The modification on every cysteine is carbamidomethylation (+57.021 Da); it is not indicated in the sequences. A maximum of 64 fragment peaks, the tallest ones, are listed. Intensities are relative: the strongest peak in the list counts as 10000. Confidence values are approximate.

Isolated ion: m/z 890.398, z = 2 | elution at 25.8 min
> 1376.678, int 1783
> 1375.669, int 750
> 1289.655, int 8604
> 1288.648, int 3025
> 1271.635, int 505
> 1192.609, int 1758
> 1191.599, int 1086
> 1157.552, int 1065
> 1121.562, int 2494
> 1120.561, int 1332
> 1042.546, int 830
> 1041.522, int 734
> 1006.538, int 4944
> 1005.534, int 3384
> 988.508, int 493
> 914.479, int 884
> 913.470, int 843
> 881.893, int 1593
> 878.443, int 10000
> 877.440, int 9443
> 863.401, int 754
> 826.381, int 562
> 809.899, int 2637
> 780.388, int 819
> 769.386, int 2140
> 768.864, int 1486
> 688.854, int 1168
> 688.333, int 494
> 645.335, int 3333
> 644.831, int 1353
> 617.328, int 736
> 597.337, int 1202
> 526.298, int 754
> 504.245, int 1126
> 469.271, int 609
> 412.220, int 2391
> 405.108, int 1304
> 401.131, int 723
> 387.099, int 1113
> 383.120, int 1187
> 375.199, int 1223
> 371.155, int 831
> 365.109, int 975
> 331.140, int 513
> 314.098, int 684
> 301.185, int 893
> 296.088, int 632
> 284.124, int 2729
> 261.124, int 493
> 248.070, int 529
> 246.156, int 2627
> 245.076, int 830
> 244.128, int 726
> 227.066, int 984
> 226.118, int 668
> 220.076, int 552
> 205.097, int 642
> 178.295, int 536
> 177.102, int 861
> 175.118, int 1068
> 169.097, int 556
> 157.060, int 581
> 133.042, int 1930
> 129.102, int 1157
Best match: EDCSPADKPYIEEAR
Confidence: high
Mods: only the fixed ones | Share of listed intensity explained: 50% | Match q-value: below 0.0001 | Protein: Carboxymethylenebutenolidase homolog (Cmbl, Q8R1G2) | Organism: Mus musculus | Measured neutral mass: 1778.781 Da | Order not fixed by the main ion series: E1-D2
Peak assignments: y1 = 175.118 | y2 = 246.156 | y3 = 375.199 | y4 = 504.245 | y5 = 617.328 | y6 = 780.388 | y7 = 877.440 | y8 = 1005.534 | y9 = 1120.561 | y10 = 1191.599 | y11 = 1288.648 | y11 2+ = 644.831 | y12 = 1375.669 | b2 = 245.076 | b3 = 405.108 | y8-NH3 = 988.508 | y11-NH3 = 1271.635 | b2-H2O = 227.066 | b3-H2O = 387.099 | prec-NH3 2+ = 881.893 | PAD internal = 284.124 | SPAD internal = 371.155 | PADK internal = 412.220 | imm C(cam) = 133.042 | y7 isotope = 878.443

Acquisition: The sample under study is from Mus musculus. Experimental condition: material: liver; extract: carbamyl-lysine peptide immunoenrichment. Digestion: trypsin. MS instrument: Orbitrap Fusion Lumos | fragmentation: HCD.